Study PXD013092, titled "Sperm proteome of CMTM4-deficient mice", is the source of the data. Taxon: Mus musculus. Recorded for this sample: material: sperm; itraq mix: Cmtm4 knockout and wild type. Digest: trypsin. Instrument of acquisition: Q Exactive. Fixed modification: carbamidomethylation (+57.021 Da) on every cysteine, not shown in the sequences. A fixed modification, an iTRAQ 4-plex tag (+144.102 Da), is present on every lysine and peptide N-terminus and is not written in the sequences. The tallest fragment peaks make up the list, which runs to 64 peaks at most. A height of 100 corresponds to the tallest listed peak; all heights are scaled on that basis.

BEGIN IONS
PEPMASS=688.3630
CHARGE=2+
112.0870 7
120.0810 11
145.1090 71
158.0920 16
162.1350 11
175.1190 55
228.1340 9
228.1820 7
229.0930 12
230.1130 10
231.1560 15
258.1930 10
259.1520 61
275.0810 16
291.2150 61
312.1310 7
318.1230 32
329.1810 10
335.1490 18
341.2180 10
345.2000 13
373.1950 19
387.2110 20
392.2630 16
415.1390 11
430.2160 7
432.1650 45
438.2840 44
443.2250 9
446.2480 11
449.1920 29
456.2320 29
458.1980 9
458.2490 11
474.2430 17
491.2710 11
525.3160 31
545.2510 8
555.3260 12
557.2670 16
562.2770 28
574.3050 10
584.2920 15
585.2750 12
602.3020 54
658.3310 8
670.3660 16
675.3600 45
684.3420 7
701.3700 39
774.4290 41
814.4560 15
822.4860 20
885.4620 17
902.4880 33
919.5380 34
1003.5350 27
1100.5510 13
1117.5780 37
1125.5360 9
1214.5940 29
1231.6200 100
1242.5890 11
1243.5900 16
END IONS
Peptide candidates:
1. NNTQVLINCR [0.99]
Modifications: only the fixed ones
Formula: C53[13C]3H98N19[15N]O18S
Precursor mass error: -3.3 ppm
Intensity explained: 63%
Backbone bonds with an ion: 9 of 9
What each peak is: imm(R-NH3) (112.0870); cleaved tag (145.1090); y1-NH3 (158.0920); y1 (175.1190); internal QV (228.1340); internal TQ (230.1130); a1 (231.1560); b1 (259.1520); internal NC (275.0810); y2-NH3 (318.1230); internal TQV (329.1810); y2 (335.1490); internal QVL (341.2180); a2 (345.2000); b2 (373.1950); y3-NH3 (432.1650); internal NTQV (443.2250); a3 (446.2480); y3 (449.1920); b3-H2O (456.2320); b3 (474.2430); y4-NH3 (545.2510); y4 (562.2770); a4 (574.3050); b4-H2O (584.2920); b4-NH3 (585.2750); b4 (602.3020); y5-NH3 (658.3310); y5 (675.3600); b5-NH3 (684.3420); b5 (701.3700); y6 (774.4290); b6 (814.4560); y7-NH3 (885.4620); y7 (902.4880); y8 (1003.5350); y9-NH3 (1100.5510); y9 (1117.5780)